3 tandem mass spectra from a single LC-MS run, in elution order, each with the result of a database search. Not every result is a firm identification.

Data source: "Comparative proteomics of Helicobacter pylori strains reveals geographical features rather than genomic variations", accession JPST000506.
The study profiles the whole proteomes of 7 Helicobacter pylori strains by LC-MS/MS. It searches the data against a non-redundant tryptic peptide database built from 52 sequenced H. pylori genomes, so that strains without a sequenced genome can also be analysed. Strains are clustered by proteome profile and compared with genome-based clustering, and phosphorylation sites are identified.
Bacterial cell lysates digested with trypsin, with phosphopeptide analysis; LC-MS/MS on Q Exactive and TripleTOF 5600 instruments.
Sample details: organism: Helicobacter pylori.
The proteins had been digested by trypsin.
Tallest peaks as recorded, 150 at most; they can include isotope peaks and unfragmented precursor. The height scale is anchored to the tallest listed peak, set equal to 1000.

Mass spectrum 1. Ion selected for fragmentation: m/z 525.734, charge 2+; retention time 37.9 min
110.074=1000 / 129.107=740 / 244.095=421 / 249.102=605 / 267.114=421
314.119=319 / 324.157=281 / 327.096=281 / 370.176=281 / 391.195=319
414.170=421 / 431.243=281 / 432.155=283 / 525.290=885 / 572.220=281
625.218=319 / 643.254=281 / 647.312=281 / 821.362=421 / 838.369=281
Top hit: none found

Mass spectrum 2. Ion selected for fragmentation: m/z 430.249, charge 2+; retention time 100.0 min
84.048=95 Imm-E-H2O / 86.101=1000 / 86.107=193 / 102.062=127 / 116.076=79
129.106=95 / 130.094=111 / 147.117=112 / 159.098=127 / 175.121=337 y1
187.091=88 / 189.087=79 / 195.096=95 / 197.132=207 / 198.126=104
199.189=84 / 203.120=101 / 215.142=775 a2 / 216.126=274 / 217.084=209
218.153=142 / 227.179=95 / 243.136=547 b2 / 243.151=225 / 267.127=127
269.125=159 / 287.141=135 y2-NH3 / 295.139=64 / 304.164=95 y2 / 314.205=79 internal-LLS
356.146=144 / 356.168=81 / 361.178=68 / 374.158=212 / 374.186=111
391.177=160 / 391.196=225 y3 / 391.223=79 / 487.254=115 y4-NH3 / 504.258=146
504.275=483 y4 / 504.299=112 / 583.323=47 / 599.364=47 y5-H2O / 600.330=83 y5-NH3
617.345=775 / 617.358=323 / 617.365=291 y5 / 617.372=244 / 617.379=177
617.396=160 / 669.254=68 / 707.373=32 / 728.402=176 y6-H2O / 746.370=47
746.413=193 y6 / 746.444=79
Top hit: LELLSER (0.95)
Explained intensity: 35%

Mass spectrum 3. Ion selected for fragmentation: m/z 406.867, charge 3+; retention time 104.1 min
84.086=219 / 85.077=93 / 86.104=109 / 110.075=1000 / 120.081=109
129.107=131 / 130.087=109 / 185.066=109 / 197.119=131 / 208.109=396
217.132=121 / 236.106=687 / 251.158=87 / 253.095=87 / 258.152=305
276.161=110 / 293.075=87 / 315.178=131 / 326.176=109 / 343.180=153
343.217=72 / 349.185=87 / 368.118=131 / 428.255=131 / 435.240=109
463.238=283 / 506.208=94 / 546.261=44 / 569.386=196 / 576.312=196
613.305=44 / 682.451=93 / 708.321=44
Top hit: unidentified